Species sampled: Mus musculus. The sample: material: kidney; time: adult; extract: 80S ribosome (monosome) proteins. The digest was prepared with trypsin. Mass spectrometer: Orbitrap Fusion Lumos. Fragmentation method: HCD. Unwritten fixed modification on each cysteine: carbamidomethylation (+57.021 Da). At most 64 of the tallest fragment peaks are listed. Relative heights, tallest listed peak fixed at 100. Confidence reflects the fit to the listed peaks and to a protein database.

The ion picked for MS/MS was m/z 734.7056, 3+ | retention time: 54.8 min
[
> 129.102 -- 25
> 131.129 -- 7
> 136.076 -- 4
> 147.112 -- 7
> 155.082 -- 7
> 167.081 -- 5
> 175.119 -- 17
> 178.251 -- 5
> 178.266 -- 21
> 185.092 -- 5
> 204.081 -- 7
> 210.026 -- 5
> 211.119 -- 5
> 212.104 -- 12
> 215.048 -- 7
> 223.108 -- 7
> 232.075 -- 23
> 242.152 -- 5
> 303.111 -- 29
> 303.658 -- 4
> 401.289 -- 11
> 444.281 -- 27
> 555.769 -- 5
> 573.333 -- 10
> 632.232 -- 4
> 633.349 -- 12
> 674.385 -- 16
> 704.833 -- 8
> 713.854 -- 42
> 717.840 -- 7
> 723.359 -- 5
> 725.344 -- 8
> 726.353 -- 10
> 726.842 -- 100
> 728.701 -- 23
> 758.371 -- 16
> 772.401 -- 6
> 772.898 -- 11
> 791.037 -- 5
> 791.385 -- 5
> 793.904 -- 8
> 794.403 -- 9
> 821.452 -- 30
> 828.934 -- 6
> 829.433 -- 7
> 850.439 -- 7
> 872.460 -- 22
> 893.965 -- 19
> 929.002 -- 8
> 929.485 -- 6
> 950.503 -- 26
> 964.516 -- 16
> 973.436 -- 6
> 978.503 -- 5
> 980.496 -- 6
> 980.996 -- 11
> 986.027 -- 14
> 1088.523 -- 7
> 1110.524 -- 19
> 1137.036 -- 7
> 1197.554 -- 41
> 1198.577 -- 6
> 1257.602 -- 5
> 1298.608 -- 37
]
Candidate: ACALSIAESCRPGDK(+43.01)VPSIK
Probability correct: 0.35
Lower-ranked matches: anything else - 0.65
Interpreted peaks: 147.112 y1, 444.281 y4, 758.371 y13²⁺, 793.904 y14²⁺, 850.439 y15²⁺, 893.965 y16²⁺, 950.503 y17²⁺, 986.027 y18²⁺, 232.075 b2, 303.111 b3, 129.102 y1-H2O, 1298.608 b12-H2O, 204.081 a2, 728.701 prec-H2O³⁺, 794.403 y14²⁺+i